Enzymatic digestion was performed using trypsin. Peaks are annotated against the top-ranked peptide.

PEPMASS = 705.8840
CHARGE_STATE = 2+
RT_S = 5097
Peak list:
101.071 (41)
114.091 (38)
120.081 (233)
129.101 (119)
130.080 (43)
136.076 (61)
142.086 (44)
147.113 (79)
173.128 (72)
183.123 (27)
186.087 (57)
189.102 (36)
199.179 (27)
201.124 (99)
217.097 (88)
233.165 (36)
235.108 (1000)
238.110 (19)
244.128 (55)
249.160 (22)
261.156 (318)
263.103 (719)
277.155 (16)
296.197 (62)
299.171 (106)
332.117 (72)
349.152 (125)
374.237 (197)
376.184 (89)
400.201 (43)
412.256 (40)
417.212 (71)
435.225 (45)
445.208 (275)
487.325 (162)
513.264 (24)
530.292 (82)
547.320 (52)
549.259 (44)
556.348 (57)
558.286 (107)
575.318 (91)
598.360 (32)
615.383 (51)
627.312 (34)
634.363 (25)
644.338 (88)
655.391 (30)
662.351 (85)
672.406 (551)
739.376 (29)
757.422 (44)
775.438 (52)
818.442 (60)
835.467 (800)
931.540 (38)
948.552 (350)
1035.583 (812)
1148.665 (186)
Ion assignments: y1 +K at 147.113; y2 +N at 261.156; y3 +L at 374.237; y4 +L at 487.325; y5 +Q at 615.383; y6 +G at 672.406; y7 +Y at 835.467; y8 +L at 948.552; y9 +S at 1035.583; y10 +L at 1148.665; b2 +N[Deamidated]F at 263.103; b3 +L at 376.184; b6 +SLY at 739.376; y1-H2O at 129.101; y2-NH3 at 244.128; y5-NH3 at 598.360; y7-NH3 at 818.442; b4-H2O at 445.208; b5-H2O at 558.286; a2 at 235.108; int LS-CO at 173.128; int GQ at 186.087; int LS at 201.124; int LY-CO at 249.160; int LY at 277.155; int GQL at 299.171; int YGQ at 349.152; int GQLL at 412.256; Imm-Q at 101.071; Imm-F at 120.081; Imm-Y at 136.076
Interpretation: N[Deamidated]FLSLYGQLLNK
How sure: almost certain, 98%
Mods: deamidation on N1
Chemical formula: C66H103N15O19
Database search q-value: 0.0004
Observed mass: 1409.753 Da
Order taken from the database: N1-F2